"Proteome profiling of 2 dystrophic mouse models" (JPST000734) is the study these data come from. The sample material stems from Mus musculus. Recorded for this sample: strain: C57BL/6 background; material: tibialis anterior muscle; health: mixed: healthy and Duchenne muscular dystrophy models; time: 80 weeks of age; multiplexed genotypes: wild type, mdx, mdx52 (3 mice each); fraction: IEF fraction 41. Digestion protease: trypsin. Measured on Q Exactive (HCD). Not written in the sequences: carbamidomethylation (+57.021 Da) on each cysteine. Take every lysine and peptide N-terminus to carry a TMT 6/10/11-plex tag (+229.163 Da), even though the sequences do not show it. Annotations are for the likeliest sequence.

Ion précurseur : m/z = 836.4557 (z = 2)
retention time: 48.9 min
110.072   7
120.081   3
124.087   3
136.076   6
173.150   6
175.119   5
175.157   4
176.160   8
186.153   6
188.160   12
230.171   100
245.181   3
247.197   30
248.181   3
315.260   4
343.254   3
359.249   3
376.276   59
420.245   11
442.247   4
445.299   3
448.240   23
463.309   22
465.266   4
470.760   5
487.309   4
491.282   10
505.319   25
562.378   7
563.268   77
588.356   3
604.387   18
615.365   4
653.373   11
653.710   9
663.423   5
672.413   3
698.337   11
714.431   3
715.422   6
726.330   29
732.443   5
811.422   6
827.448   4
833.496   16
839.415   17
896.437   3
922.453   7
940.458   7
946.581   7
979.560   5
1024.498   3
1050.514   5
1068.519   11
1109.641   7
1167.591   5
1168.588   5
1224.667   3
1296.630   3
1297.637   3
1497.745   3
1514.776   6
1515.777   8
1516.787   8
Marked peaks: 376.276 = y1 +K, 505.319 = y2 +E, 604.387 = y3 +V, 732.443 = y4 +Q, 833.496 = y5 +T, 946.581 = y6 +L, 1109.641 = y7 +Y, 1224.667 = y8 +D, 448.240 = b1 +W(diox), 563.268 = b2 +D, 726.330 = b3 +Y, 839.415 = b4 +L, 940.458 = b5 +T, 1068.519 = b6 +Q, 1167.591 = b7 +V, 1296.630 = b8 +E, 359.249 = y1-NH3, 487.309 = y2-H2O, 714.431 = y4-H2O, 715.422 = y4-NH3, 922.453 = b5-H2O, 1050.514 = b6-H2O, 420.245 = a1, 698.337 = a3, 811.422 = a4, 827.448 = prec-H2O²⁺, 136.076 = Y immonium, 230.171 = intact tag, 1168.588 = b7 M+1, 1297.637 = b8 M+1
ID: W(diox)DYLTQVEK (very likely)
Chemical formula: C71[13C]8H120N14[15N]2O23
Theoretical neutral mass: 1670.8921 Da
Mass error: +2.8 ppm
Backbone bonds with an ion: 8 of 8
Precursor neutral mass: 1670.897 Da
Order taken from the database: none